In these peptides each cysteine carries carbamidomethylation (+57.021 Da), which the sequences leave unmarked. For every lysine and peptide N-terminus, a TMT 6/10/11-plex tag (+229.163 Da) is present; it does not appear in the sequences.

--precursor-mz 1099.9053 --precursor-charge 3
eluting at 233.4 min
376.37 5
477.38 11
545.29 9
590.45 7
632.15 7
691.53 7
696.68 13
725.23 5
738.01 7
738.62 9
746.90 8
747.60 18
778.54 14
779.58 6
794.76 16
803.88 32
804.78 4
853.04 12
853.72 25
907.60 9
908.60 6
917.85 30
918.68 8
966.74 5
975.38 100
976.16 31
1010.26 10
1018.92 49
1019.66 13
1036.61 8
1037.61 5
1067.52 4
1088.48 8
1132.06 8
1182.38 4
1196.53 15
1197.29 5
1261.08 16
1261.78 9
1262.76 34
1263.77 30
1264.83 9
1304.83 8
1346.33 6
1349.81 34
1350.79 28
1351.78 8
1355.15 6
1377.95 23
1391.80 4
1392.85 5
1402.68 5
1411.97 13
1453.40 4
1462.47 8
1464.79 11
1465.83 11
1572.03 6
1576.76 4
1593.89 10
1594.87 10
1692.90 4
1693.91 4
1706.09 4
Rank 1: SLDRVESVFETLVEDSPEEESTLTK (prob. 99%)
Species: Rattus norvegicus
Identified fragments:
376.37 5 (y1+)
477.38 11 (y2+)
545.29 9 (b3+)
590.45 7 (y3+)
632.15 7 (unknown)
691.53 7 (y4+)
696.68 13 (b10++)
725.23 5 (unknown)
738.01 7 (unknown)
738.62 9 (unknown)
746.90 8 (b11++)
747.60 18 (unknown)
778.54 14 (y5+)
779.58 6 (y5+ iso1)
794.76 16 (b12-H2O++)
803.88 32 (b12++)
804.78 4 (unknown)
853.04 12 (b13++)
853.72 25 (unknown)
907.60 9 (y6+)
908.60 6 (unknown)
917.85 30 (b14++)
918.68 8 (unknown)
966.74 5 (unknown)
975.38 100 (b15++)
976.16 31 (unknown)
1010.26 10 (unknown)
1018.92 49 (y16++ or b16++)
1019.66 13 (y7-NH3+)
1036.61 8 (y7+)
1037.61 5 (y7+ iso1)
1067.52 4 (unknown)
1088.48 8 (unknown)
1132.06 8 (b18++)
1182.38 4 (unknown)
1196.53 15 (b19++)
1197.29 5 (unknown)
1261.08 16 (b20++)
1261.78 9 (unknown)
1262.76 34 (y9+ or b9+)
1263.77 30 (unknown)
1264.83 9 (unknown)
1304.83 8 (unknown)
1346.33 6 (unknown)
1349.81 34 (y10+)
1350.79 28 (y10+ iso1)
1351.78 8 (unknown)
1355.15 6 (unknown)
1377.95 23 (unknown)
1391.80 4 (b10+)
1392.85 5 (unknown)
1402.68 5 (unknown)
1411.97 13 (unknown)
1453.40 4 (unknown)
1462.47 8 (unknown)
1464.79 11 (y11+)
1465.83 11 (y11+ iso1)
1572.03 6 (unknown)
1576.76 4 (y12-NH3+)
1593.89 10 (y12+)
1594.87 10 (y12+ iso1)
1692.90 4 (y13+)
1693.91 4 (y13+ iso1)
1706.09 4 (unknown)

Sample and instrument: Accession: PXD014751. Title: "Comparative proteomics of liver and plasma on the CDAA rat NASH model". Organism: Rattus norvegicus. Sample conditions: strain: Han Wistar (RjHan:WI); time: 12 weeks on diet; diet: CDAA and CSAA animals mixed in one TMT plex. Enzyme: trypsin. How were the spectra acquired? On Orbitrap Fusion Lumos, using CID. Fragment tolerance: 0.5 m/z.